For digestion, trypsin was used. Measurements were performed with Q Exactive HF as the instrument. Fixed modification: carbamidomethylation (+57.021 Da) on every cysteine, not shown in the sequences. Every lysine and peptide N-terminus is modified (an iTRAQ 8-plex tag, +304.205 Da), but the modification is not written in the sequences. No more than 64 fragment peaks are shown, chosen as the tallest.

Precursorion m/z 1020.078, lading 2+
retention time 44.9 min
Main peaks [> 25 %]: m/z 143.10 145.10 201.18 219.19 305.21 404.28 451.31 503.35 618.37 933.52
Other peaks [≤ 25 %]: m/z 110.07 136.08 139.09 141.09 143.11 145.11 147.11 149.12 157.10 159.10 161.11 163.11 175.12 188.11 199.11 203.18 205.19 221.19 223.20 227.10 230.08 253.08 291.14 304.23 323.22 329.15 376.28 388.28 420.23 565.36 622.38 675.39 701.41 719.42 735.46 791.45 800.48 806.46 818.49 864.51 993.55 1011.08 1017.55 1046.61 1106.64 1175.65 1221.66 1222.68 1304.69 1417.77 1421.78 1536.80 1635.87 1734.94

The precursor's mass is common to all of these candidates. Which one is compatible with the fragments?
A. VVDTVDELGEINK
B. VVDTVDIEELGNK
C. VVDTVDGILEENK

B
Matching b and y ions: 15 for A, 21 for B and 13 for C.

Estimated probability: 99%
Labelled peaks:
| m/z | ion |
|---|---|
| 404.28 | b1 |
| 618.37 | b3 |
| 451.31 | y1 |
| 933.52 | b6 |
| 503.35 | b2 |
| 622.38 | y3 |
| 376.28 | a1 |
| 735.46 | y4 |
| 719.42 | b4 |
| 565.36 | y2 |
| 1046.61 | b7 |
| 818.49 | b5 |
| 1304.69 | b9 |
| 1635.87 | y12 |
| 1106.64 | y7 |
| 1175.65 | b8 |
| 993.55 | y6 |
| 864.51 | y5 |
| 1221.66 | y8 |
| 1421.78 | y10 |
| 1536.80 | y11 |
| 701.41 | b4-18 |
| 800.48 | b5-18 |
| 1417.77 | b10 |
| 1011.08 | precursor-18^2 |